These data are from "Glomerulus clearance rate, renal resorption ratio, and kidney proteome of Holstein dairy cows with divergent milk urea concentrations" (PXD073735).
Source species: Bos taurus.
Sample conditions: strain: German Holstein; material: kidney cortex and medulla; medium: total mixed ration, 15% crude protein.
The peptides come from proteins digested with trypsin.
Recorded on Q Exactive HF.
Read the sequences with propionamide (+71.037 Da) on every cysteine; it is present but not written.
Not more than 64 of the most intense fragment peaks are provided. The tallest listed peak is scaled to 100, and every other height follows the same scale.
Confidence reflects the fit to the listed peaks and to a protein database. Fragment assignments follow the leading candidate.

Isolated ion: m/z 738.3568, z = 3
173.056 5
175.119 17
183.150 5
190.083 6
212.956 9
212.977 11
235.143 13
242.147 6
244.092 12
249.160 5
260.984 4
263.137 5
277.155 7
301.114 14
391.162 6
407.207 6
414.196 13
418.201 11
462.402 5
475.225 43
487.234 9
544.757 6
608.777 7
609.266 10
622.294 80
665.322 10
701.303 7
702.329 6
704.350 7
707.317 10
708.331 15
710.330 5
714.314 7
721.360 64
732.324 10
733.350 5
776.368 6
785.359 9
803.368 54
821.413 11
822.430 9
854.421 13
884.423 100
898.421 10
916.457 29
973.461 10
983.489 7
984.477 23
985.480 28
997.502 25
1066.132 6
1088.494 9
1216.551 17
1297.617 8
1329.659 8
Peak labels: 175.119 y1, 418.201 y4, 475.225 y5, 622.294 y6, 721.360 y7, 884.423 y8, 997.502 y9, 1297.617 y12, 487.234 b4, 732.324 b7, 803.368 b8, 916.457 b9, 973.461 b10, 1088.494 b11, 544.757 b11^2, 1216.551 b12, 608.777 b12^2, 1329.659 b13, 665.322 b13^2, 898.421 b17^2, 704.350 y7-17, 714.314 b7-18, 785.359 b8-18, 173.056 internal GD, 235.143 internal YV-28, 242.147 internal QL, 244.092 internal DQ, 249.160 internal LY-28, 263.137 internal YV, 277.155 internal LY, 301.114 internal GDQ, 414.196 internal IGDQ
Best match: TFHTSSAAIGDQLYVFGGGER
Match probability: 99%
Next best: none
Modifications: none | Chemical formula: C98H145N27O32 | Monoisotopic mass: 2212.0549 Da | Error: -2.9 ppm | Explained intensity: 75% | Cleavages seen: 13 of 20 | Species: Bos taurus | Observed mass: 2212.049 Da | Stretches of unproven order: T1-T4, S5-A7, G18-E20